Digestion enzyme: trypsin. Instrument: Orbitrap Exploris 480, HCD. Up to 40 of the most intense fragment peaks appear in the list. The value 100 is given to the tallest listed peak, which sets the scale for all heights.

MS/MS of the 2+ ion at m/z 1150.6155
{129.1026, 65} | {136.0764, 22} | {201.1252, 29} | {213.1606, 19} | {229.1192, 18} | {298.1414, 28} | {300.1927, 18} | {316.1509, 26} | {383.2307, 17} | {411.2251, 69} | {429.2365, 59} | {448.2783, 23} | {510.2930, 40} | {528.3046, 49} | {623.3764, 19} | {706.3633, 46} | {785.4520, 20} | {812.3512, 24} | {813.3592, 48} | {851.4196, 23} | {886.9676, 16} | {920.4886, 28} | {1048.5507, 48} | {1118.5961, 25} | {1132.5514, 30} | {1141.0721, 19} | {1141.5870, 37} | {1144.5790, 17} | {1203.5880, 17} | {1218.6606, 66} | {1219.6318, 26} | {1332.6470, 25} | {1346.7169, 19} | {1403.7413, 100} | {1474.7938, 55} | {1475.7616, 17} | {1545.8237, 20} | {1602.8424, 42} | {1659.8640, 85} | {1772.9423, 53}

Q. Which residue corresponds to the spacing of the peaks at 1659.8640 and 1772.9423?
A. The two peaks differ by 113.0783; this matches leucine or isoleucine (L/I), residue mass 113.0841.

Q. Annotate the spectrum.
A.
448.2783,y4
706.3633,y6
920.4886,y8
1048.5507,y9
1218.6606,y11
1346.7169,y12
1403.7413,y13
1474.7938,y14
1545.8237,y15
1602.8424,y16
1659.8640,y17
1772.9423,y18
886.9676,y18^2+
229.1192,b2
316.1509,b3
429.2365,b4
528.3046,b5
129.1026,y1-H2O
298.1414,b3-H2O
411.2251,b4-H2O
510.2930,b5-H2O
623.3764,b6-H2O
201.1252,a2
213.1606,int IV
300.1927,int VSI

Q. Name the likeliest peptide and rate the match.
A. EVSIVLGGAAGQGIQTIEESLTK
Confidence: very likely